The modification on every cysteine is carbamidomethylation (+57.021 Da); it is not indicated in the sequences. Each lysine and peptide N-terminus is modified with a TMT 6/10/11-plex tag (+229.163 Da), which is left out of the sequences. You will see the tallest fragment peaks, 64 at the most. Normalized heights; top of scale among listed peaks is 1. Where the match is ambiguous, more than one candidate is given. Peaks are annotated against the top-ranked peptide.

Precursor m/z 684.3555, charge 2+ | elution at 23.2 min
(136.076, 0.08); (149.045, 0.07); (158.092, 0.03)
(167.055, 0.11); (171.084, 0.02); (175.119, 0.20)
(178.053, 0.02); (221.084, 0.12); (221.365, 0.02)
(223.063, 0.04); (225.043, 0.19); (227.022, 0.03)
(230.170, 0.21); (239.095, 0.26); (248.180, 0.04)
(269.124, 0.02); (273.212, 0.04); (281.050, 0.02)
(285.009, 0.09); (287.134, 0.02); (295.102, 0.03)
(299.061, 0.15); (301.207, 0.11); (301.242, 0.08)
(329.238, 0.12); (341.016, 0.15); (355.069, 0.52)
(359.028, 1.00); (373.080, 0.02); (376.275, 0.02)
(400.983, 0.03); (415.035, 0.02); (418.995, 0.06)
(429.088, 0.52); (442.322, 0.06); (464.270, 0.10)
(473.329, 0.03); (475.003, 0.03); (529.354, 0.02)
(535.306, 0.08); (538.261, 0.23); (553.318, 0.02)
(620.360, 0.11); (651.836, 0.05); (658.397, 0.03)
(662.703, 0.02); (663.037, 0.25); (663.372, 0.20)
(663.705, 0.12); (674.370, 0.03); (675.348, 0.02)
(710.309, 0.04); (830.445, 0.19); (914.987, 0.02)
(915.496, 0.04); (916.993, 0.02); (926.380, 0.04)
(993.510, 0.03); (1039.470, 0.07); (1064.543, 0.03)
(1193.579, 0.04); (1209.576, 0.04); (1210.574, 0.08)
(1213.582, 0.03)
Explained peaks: 175.12 = y1 +R; 538.26 = y4 +YAE; 710.31 = y6 +GD; 926.38 = y8 +SE; 1039.47 = y9 +L; 329.24 = b1 +V; 442.32 = b2 +L; 529.35 = b3 +S; 658.40 = b4 +E; 830.45 = b6 +GD; 993.51 = b7 +Y; 1064.54 = b8 +A; 1193.58 = b9 +E; 158.09 = y1-17; 287.13 = y2-17; 301.24 = a1; 675.35 = p-18^2; 136.08 = Y immonium; 230.17 = tag ion
Rank 1: VLSEGDYAER [high]
Formula: C56[13C]4H95N14[15N]O21
Precursor error: +2.4 ppm
Intensity explained: 23%
Bonds covered: 8 of 9
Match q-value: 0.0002
Precursor neutral mass: 1366.696 Da

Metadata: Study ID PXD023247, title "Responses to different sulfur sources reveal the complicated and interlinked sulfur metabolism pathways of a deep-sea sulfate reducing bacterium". The specimen is from Oceanidesulfovibrio marinus. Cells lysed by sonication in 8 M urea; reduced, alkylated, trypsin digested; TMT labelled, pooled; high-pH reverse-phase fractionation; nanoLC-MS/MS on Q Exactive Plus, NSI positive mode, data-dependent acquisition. The sample: run type: fraction series; strain: CS1; material: cells. The proteins were cleaved with trypsin. How were the spectra acquired? On Q Exactive Plus, using HCD.